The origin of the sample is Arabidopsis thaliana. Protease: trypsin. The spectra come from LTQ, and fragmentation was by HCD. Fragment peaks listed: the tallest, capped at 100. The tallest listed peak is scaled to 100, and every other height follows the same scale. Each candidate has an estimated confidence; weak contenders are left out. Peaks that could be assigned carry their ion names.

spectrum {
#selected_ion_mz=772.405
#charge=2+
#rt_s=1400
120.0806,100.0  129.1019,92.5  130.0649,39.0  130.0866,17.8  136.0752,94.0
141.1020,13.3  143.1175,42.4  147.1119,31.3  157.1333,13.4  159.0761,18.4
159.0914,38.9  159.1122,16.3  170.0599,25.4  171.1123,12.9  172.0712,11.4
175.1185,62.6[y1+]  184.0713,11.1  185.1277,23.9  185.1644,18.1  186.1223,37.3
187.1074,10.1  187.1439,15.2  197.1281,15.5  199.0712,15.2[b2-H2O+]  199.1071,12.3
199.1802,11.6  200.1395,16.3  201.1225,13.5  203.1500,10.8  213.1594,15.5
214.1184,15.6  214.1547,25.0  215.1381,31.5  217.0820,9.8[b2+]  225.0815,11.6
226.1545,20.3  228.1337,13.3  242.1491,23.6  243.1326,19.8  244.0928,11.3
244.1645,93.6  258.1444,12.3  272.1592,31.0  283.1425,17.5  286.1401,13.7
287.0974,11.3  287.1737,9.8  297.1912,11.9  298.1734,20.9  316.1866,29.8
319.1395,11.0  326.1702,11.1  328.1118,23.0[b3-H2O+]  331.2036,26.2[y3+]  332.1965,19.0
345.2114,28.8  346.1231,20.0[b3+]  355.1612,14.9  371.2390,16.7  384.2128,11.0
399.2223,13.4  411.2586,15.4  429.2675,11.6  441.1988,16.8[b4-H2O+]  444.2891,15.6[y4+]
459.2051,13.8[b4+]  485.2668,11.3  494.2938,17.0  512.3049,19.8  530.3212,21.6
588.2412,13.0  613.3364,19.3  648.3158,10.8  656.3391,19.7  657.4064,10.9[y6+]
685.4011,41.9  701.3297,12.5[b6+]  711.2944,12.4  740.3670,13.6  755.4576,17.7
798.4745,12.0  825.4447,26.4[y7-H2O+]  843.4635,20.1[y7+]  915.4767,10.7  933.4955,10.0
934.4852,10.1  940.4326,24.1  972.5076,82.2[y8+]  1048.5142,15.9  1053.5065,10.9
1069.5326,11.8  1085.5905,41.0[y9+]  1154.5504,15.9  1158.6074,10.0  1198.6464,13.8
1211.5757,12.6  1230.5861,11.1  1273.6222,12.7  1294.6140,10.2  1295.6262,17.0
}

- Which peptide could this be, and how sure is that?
  ESELIEE[+57.0215]NVLGVR
Confidence: 0.90

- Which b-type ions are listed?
  b2, b3, b4 and b6.

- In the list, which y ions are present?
  y1, y3, y4, y6, y7, y8 and y9.

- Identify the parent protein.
  Isopentenyl-diphosphate Delta-isomerase I, chloroplastic (IPP1, Q38929), residues 153 to 165 (other genes whose proteins hold it: 4).